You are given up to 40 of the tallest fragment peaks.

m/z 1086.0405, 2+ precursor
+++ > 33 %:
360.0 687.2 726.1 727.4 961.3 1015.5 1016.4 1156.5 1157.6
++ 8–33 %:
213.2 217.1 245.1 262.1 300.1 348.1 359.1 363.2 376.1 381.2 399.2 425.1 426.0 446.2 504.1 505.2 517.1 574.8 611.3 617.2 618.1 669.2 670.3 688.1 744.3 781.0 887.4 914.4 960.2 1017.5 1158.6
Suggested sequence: (pyro)-QISSPDYKLPVSFGPFYDK 0.90
Formula: C104H147N21O30; Precursor mass error: +1.9 ppm; Explained intensity: 31%; Backbone bonds with an ion: 6 of 18; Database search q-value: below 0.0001; Taxon: Bacillus subtilis; Order taken from the database: Q1-S4, P5-D6, Y7-L9, P10-G14, P15-F16, D18-K19
Annotation:
245.1	y2-17
262.1	y2
381.2	b4-18
399.2	b4
425.1	y3
611.3	b6
669.2	y5
781.0	y13(2+)
887.4	y15(2+)
1015.5	b9
1156.5	y10

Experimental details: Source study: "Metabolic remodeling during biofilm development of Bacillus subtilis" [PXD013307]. The material is from Bacillus subtilis subsp. subtilis NCIB 3610 = ATCC 6051 = DSM 10. Recorded for this sample: strain: NCIB 3610; material: pellicle biofilm cells; time: 32 h. Digest: trypsin. Note that fragmentation was by HCD. Expect fragment mass errors of up to 0.5 m/z.